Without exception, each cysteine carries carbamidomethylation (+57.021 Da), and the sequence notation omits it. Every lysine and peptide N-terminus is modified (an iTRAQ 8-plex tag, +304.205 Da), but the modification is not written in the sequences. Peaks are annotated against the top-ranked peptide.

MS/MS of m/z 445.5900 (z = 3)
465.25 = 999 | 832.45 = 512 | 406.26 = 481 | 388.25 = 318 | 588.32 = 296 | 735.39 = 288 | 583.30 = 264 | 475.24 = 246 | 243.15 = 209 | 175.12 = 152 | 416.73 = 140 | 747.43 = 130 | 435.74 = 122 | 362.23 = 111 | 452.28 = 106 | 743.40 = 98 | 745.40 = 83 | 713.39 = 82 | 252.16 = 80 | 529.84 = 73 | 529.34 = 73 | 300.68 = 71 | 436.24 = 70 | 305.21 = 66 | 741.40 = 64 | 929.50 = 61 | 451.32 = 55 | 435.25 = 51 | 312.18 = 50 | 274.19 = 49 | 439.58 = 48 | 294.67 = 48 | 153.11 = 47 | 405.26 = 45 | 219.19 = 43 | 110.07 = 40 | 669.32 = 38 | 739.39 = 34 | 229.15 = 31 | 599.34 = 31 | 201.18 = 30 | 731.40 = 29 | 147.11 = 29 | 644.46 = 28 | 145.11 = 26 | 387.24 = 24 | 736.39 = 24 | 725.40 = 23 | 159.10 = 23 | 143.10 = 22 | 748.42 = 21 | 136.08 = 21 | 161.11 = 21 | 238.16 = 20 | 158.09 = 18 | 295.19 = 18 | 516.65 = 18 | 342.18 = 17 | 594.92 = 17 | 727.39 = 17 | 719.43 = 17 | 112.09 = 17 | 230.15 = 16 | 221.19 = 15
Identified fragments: 110.07 is imm H, 112.09 is imm R-NH3, 136.08 is imm Y, 158.09 is y1-NH3, 175.12 is y1, 312.18 is y2, 342.18 is int. PPF, 406.26 is b1, 416.73 is y6^2+, 439.58 is precursor-H2O^3+, 465.25 is y7^2+, 475.24 is y3, 588.32 is y4, 735.39 is y5, 832.45 is y6, 929.50 is y7
Top hit: TPPFLYHR (99%)
Share of listed intensity explained: 54%
Cleavages seen: 7 of 7
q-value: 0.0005
Measured neutral mass: 1333.748 Da

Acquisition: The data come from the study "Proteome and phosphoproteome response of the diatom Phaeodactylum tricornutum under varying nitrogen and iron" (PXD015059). Sample organism: Phaeodactylum tricornutum. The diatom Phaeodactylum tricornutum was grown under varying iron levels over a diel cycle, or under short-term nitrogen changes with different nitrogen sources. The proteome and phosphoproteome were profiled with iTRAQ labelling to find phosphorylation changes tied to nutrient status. The sample: material: cells. Digestion protease: trypsin. Acquisition was done on LTQ Orbitrap Velos.